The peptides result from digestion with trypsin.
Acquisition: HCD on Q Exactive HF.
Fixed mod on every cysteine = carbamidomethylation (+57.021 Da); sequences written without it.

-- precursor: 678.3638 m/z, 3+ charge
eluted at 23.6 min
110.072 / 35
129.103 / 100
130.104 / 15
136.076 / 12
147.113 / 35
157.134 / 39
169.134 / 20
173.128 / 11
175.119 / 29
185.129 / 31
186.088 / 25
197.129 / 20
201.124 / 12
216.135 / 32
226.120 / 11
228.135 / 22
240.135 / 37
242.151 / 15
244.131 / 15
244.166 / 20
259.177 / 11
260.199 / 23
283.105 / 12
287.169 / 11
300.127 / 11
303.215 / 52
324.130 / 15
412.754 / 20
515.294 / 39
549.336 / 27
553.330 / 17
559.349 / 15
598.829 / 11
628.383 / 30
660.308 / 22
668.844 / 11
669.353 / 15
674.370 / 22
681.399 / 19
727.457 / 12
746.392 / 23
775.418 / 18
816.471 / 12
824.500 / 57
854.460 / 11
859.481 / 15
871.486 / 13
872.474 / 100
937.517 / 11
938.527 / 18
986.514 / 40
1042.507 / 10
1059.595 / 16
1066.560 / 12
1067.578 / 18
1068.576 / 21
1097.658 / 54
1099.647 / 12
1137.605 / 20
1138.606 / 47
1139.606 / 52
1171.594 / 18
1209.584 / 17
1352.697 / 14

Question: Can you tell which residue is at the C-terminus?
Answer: Residue: arginine (R).

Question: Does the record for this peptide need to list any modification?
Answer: No reportable modification.

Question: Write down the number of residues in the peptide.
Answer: Residue count: 19.

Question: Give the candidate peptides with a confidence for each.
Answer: KDPVLQPDGDGSPVLPDKR
Certainty: 0.99
Not ruled out: -

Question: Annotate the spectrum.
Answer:
y1	175.119
y2	303.215
y4	515.294
y5	628.383
y6	727.457
y7	824.500
y7++	412.754
y13	1352.697
b2	244.131
b5	553.330
b6	681.399
b12	1209.584
y10-NH3	1066.560
b2-H2O	226.120
a2	216.135